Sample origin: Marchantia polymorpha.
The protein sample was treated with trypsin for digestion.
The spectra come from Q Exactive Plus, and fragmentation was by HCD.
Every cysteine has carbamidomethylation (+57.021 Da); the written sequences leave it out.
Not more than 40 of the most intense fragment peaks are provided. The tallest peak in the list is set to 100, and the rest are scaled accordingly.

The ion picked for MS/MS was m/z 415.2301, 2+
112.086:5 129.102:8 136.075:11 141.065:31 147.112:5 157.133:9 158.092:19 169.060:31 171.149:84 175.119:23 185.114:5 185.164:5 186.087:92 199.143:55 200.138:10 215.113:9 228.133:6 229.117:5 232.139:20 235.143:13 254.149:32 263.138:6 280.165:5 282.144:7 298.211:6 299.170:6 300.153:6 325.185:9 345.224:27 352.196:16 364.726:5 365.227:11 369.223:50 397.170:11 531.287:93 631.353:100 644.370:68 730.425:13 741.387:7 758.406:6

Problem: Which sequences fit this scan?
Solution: ANLDALGR
Probability correct: 0.99

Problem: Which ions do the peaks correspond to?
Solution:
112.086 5 imm. R-NH3
129.102 8 ?
136.075 11 ?
141.065 31 ?
147.112 5 ?
157.133 9 ?
158.092 19 a2
169.060 31 b2-NH3
171.149 84 ?
175.119 23 y1
185.114 5 ?
185.164 5 ?
186.087 92 b2
199.143 55 ?
200.138 10 int(NL-CO)
215.113 9 y2-NH3
228.133 6 int(NL)
229.117 5 int(LD)
232.139 20 y2
235.143 13 ?
254.149 32 ?
263.138 6 ?
280.165 5 ?
282.144 7 b3-NH3
298.211 6 ?
299.170 6 b3
300.153 6 int(LDA)
325.185 9 ?
345.224 27 y3
352.196 16 ?
364.726 5 ?
365.227 11 ?
369.223 50 ?
397.170 11 b4-NH3
531.287 93 y5
631.353 100 ?
644.370 68 y6
730.425 13 ?
741.387 7 y7-NH3
758.406 6 y7
Apparently also in the isolation window: VVVYPPR (2+, m/z 415.25): b2 at 199.143, b3 at 298.211, y3 at 369.223, y5 at 631.353, y6 at 730.425